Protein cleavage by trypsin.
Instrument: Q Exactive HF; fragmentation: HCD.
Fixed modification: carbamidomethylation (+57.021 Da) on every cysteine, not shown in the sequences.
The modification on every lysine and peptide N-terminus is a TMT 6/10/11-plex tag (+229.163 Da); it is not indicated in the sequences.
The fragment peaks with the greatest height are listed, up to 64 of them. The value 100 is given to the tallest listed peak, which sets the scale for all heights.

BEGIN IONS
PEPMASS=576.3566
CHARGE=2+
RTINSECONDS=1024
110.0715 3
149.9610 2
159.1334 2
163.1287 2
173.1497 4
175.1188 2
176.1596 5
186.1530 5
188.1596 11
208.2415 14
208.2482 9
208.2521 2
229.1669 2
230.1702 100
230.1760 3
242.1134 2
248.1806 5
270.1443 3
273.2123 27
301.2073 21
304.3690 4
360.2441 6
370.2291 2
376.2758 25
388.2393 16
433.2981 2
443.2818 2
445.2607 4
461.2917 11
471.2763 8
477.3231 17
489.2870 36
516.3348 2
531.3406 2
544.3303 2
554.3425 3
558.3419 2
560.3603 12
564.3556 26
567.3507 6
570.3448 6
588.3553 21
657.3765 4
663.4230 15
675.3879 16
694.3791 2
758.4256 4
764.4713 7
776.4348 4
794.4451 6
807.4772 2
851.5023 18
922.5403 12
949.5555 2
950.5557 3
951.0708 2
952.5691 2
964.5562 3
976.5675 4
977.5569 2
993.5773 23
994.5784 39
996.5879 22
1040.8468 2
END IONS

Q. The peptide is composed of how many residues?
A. Length: 7 residues.

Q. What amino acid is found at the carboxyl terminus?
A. Lysine, written K.

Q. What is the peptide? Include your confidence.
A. {"ASTVSTK": "99%"}

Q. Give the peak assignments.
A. 376.28 [y1], 477.32 [y2], 564.36 [y3], 663.42 [y4], 764.47 [y5], 851.50 [y6], 301.21 [b1], 388.24 [b2], 489.29 [b3], 588.36 [b4], 675.39 [b5], 776.43 [b6], 370.23 [b2-H2O], 471.28 [b3-H2O], 570.34 [b4-H2O], 657.38 [b5-H2O], 758.43 [b6-H2O], 273.21 [a1], 360.24 [a2], 461.29 [a3], 560.36 [a4], 567.35 [prec-H2O++], 230.17 [intact tag]

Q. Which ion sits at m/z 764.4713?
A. Identity of m/z 764.4713: y5 - the last 5 residues (TVSTK), charge 1+.

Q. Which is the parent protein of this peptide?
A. CLIP-associating protein 1 (CLASP1, Q7Z460), residues 581 to 587.

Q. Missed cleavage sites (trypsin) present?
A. Count: 0.